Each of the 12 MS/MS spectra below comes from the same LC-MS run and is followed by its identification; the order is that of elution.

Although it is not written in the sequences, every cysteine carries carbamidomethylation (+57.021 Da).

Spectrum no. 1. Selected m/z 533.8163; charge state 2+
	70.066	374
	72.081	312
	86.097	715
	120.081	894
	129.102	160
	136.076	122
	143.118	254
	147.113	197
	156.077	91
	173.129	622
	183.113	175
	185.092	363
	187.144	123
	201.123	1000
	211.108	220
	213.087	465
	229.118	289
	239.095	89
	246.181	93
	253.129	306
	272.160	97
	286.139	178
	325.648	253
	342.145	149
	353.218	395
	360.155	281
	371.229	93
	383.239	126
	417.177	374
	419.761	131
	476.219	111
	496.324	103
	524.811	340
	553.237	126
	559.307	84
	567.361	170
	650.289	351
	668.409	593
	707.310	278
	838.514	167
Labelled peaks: 147.113 y1+, 246.181 y2+, 383.239 y3+, 496.324 y4+, 567.361 y5+, 668.409 y6+, 838.514 y8+, 419.761 y8++, 229.118 b2+, 286.139 b3+, 129.102 y1-H2O+, 211.108 b2-H2O+, 201.123 a2+, 524.811 precursor-H2O++, 272.160 int(GIT), 371.229 int(VGIT), 72.081 imm V, 86.097 imm L/I
Ranked matches:
  EVGITALHVK (99%)
Modified residues: none; Calculated mass: 1065.6182 Da; Intensity explained: 44%; Order taken from the database: E1-V2

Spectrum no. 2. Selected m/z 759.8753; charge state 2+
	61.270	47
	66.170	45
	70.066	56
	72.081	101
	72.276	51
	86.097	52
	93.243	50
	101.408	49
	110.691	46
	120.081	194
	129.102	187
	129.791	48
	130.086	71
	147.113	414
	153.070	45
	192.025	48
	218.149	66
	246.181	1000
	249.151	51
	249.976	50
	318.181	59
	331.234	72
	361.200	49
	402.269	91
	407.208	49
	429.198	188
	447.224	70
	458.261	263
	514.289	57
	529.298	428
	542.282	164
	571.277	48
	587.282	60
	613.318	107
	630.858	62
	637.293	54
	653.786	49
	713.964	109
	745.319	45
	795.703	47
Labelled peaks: 147.113 y1+, 246.181 y2+, 458.261 y4+, 529.298 y5+, 318.181 b3+, 447.224 b4+, 637.293 b12++, 129.102 y1-H2O+, 130.086 y1-NH3+, 70.066 imm P, 72.081 imm V, 86.097 imm L/I, 120.081 imm F
Ranked matches:
  LGFENAKDDAPDVK (90%)
Modified residues: none; Calculated mass: 1517.7362 Da; Intensity explained: 62%; Order taken from the database: L1-F3, N5-D9, P11-D12

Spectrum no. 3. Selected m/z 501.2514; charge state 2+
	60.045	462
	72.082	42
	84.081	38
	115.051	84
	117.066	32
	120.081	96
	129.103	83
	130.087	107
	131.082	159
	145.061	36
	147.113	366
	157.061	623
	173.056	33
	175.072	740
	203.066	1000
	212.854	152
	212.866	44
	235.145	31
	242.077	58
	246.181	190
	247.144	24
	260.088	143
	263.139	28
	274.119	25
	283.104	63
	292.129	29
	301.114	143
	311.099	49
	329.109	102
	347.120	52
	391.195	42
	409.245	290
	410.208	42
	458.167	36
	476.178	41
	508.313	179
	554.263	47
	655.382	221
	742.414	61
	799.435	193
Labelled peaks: 147.113 y1+, 246.181 y2+, 409.245 y3+, 508.313 y4+, 655.382 y5+, 742.414 y6+, 799.435 y7+, 203.066 b2+, 260.088 b3+, 347.120 b4+, 129.103 y1-H2O+, 130.087 y1-NH3+, 242.077 b3-H2O+, 329.109 b4-H2O+, 476.178 b5-H2O+, 60.045 a1+, 175.072 a2+, 117.066 int(GS-CO), 145.061 int(GS), 173.056 int(DG), 235.145 int(VY-CO), 247.144 int(FV), 263.139 int(VY), 274.119 int(GSF-H2O), 292.129 int(GSF), 391.195 int(GSFV), 410.208 int(FVY), 72.082 imm V, 84.081 imm K-NH3, 120.081 imm F
Ranked matches:
  SDGSFVYVK (99%)
Modified residues: none; Calculated mass: 1000.4866 Da; Intensity explained: 77%; Order taken from the database: S1-D2

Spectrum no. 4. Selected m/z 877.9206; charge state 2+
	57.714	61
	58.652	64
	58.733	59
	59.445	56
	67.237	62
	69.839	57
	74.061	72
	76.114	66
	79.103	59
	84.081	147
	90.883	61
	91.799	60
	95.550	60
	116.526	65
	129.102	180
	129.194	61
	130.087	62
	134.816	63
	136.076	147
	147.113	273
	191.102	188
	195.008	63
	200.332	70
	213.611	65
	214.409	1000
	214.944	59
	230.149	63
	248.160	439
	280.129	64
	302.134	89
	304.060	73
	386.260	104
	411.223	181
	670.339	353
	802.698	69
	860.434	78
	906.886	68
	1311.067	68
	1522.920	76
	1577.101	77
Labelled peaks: 147.113 y1+, 248.160 y2+, 411.223 y3+, 670.339 y6+, 129.102 y1-H2O+, 130.087 y1-NH3+, 230.149 y2-H2O+, 74.061 imm T, 84.081 imm K-NH3, 136.076 imm Y
Ranked matches:
  GEGSWSRPLDSATYTK (90%)
Modified residues: none; Calculated mass: 1753.8271 Da; Intensity explained: 38%; Order taken from the database: G1-D10, S11-T13

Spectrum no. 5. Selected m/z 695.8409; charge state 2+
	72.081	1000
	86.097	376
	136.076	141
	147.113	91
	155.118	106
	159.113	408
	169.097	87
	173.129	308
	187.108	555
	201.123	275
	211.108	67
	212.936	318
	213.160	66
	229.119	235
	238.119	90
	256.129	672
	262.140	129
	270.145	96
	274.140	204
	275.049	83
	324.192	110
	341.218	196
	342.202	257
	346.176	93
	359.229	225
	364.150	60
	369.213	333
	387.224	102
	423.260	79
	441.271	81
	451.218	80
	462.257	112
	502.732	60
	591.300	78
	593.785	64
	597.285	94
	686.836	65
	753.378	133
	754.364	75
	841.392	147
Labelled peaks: 147.113 y1+, 262.140 y2+, 462.257 y4+, 591.300 y5+, 754.364 y6+, 841.392 y7+, 502.732 y8++, 187.108 b2+, 274.140 b3+, 387.224 b4+, 593.785 y10-H2O++, 169.097 b2-H2O+, 256.129 b3-H2O+, 369.213 b4-H2O+, 159.113 a2+, 359.229 a4+, 686.836 precursor-H2O++, 173.129 int(SI-CO), 201.123 int(SI), 451.218 int(SSIY), 72.081 imm V, 86.097 imm L/I, 136.076 imm Y
Ranked matches:
  VSSIYSYETVDK (99%)
Modified residues: none; Calculated mass: 1389.6664 Da; Intensity explained: 72%; Order taken from the database: V1-S2, T9-V10

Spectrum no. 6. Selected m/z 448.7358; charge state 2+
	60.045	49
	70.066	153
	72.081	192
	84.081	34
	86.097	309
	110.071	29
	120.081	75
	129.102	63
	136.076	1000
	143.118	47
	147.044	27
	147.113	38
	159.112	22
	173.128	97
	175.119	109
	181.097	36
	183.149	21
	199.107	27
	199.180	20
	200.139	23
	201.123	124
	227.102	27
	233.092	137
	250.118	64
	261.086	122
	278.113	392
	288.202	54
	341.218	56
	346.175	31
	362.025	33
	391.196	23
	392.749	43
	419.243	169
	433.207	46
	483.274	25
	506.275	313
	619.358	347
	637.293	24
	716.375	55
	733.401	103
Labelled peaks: 175.119 y1+, 288.202 y2+, 419.243 y3+, 506.275 y4+, 619.358 y5+, 733.401 y6+, 278.113 b2+, 391.196 b3+, 716.375 y6-NH3+, 261.086 b2-NH3+, 250.118 a2+, 173.128 int(LS-CO), 201.123 int(LS), 60.045 imm S, 86.097 imm L/I, 136.076 imm Y
Ranked matches:
  YNLSMLR (99%)
Modified residues: none; Calculated mass: 895.4586 Da; Intensity explained: 73%; Order taken from the database: none

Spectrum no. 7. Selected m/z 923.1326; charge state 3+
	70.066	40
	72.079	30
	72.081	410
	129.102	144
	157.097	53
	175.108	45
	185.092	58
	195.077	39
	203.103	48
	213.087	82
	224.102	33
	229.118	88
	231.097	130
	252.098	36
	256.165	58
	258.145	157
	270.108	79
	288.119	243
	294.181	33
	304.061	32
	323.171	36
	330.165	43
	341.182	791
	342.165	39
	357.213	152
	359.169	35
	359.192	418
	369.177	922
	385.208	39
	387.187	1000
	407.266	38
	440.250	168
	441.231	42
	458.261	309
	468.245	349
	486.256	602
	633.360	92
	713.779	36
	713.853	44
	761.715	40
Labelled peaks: 294.181 y2+, 407.266 y3+, 633.360 y5+, 231.097 b2+, 288.119 b3+, 387.187 b4+, 486.256 b5+, 129.102 y1-H2O+, 213.087 b2-H2O+, 270.108 b3-H2O+, 369.177 b4-H2O+, 468.245 b5-H2O+, 203.103 a2+, 359.192 a4+, 458.261 a5+, 157.097 int(GV), 185.092 int(PS), 256.165 int(GVV), 258.145 int(TGV), 357.213 int(TGVV), 70.066 imm P, 72.081 imm V
Ranked matches:
  ETGVVPTMNQIECHPSLIQPELFK (90%)
Modified residues: only the fixed ones; Calculated mass: 2766.3721 Da; Intensity explained: 77%; Order taken from the database: E1-T2, P6-Q19, P20-E21, F23-K24

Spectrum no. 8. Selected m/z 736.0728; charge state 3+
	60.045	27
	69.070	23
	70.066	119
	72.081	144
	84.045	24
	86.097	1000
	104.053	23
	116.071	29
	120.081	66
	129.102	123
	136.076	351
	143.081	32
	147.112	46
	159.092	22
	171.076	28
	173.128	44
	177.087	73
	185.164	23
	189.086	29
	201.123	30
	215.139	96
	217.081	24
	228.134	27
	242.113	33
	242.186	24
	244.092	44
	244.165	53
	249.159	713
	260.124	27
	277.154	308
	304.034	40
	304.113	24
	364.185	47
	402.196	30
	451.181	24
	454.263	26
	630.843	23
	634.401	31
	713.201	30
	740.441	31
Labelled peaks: 147.112 y1+, 244.165 y2+, 634.401 y12++, 740.441 y14++, 277.154 b2+, 364.185 b3+, 129.102 y1-H2O+, 249.159 a2+, 171.076 int(TS-H2O), 173.128 int(SL-CO), 189.086 int(TS), 201.123 int(SL), 215.139 int(LT), 217.081 int(SE), 242.186 int(LK), 304.113 int(SSE), 451.181 int(SSEF), 454.263 int(PDLK), 60.045 imm S, 70.066 imm P, 84.045 imm E-H2O, 86.097 imm L/I, 120.081 imm F, 136.076 imm Y
Ranked matches:
  IYSSEFPDLKLPASLLTSPK (90%)
Modified residues: none; Calculated mass: 2205.1933 Da; Intensity explained: 84%; Order taken from the database: I1-Y2, S4-F6, P7-D8, L9-S18

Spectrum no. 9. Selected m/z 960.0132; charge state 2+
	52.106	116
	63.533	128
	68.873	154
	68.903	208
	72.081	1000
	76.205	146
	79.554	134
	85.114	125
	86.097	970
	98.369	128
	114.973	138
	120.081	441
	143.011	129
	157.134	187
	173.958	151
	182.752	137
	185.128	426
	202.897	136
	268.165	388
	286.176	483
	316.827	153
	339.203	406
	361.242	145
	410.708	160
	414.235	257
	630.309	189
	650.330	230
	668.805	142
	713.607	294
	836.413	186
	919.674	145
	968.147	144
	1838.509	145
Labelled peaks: 361.242 y3+, 650.330 y6+, 836.413 y7+, 185.128 b2+, 286.176 b3+, 414.235 b5+, 630.309 b7+, 268.165 b3-H2O+, 339.203 b4-H2O+, 157.134 a2+, 72.081 imm V, 86.097 imm L/I
Ranked matches:
  IATAGTDGIVAIWDSSTLK (90%)
Modified residues: none; Calculated mass: 1918.0048 Da; Intensity explained: 58%; Order taken from the database: I1-A2, A4-G5, T6-D7, G8-I12, D14-S16, T17-K19

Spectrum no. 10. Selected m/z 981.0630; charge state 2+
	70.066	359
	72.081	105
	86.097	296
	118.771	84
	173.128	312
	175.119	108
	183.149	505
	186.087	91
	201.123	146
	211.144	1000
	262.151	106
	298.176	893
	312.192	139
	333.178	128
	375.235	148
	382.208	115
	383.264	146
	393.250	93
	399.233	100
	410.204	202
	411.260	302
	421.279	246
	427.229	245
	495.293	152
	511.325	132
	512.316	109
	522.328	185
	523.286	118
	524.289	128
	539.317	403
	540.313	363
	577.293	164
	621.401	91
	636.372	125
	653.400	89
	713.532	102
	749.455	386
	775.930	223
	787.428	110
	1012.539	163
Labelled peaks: 175.119 y1+, 262.151 y2+, 375.235 y3+, 577.293 y5+, 787.428 y7+, 1012.539 y9+, 775.930 y15++, 201.123 b2+, 298.176 b3+, 411.260 b4+, 621.401 b6+, 393.250 b4-H2O+, 173.128 a2+, 383.264 a4+, 312.192 int(PLT), 421.279 int(IPLP), 522.328 int(PLPLT), 523.286 int(PQPLS), 539.317 int(PLTGGI), 70.066 imm P, 86.097 imm L/I
Ranked matches:
  SIPLPLTGGIPQPLSDLSR (90%)
Modified residues: none; Calculated mass: 1960.0993 Da; Intensity explained: 53%; Order taken from the database: S1-I2, P5-L6, T7-I10, P11-Q12, P13-L14, S15-D16
Another precursor seems to contribute: LGANAILGVSMAVSEAAAADK/2 at m/z 980.02, with 333.178 y3+, 427.229 b5+, 540.313 b6+, 653.400 b7+

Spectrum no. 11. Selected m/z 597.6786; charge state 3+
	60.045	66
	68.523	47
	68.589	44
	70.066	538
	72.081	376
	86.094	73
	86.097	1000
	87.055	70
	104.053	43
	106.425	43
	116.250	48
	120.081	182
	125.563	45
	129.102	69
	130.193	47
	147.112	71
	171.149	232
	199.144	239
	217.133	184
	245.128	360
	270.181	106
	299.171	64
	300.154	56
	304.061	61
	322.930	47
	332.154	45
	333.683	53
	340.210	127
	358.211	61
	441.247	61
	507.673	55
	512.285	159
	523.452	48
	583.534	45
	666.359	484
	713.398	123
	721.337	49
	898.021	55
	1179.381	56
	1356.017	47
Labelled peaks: 147.112 y1+, 441.247 y3+, 666.359 y5+, 333.683 y5++, 512.285 y8++, 199.144 b2+, 270.181 b3+, 129.102 y1-H2O+, 171.149 a2+, 217.133 int(PF-CO), 245.128 int(PF), 299.171 int(ALN), 358.211 int(PFI), 60.045 imm S, 70.066 imm P, 72.081 imm V, 86.097 imm L/I, 87.055 imm N, 120.081 imm F
Ranked matches:
  VVALNLSAPFIPQFFK (90%)
Modified residues: none; Calculated mass: 1790.0131 Da; Intensity explained: 78%; Order taken from the database: L4-A8, P9-I11, P12-Q13

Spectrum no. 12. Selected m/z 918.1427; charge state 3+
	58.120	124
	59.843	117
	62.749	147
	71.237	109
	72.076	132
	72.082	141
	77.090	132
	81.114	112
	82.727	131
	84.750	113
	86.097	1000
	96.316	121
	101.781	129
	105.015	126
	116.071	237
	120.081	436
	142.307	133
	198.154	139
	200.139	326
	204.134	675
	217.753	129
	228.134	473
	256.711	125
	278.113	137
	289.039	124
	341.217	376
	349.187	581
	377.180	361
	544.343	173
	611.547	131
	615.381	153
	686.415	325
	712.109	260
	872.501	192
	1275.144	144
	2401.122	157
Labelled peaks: 204.134 y2+, 544.343 y6+, 615.381 y7+, 686.415 y8+, 872.501 y9+, 278.113 b3+, 377.180 b4+, 349.187 a4+, 200.139 int(QV-CO), 228.134 int(QV), 341.217 int(GALV), 72.082 imm V, 86.097 imm L/I, 120.081 imm F
Ranked matches:
  YGGVPAQVATFFDQTGQLWAAGALVGK (90%)
Modified residues: none; Calculated mass: 2751.4021 Da; Intensity explained: 64%; Order taken from the database: Y1-G3, P5-L18, G22-V25, G26-K27

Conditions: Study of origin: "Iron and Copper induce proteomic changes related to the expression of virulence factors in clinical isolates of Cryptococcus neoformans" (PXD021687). Sample species: Cryptococcus neoformans VNI. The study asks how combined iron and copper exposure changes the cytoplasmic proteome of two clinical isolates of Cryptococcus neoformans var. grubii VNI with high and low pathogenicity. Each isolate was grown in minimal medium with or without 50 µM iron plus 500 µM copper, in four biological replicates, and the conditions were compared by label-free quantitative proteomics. The sample: strain: clinical isolate 2807 (VNI); material: cytoplasmic protein extract of yeast cells; medium: minimal medium. enzyme=trypsin. Measurements were performed with Q Exactive HF as the instrument.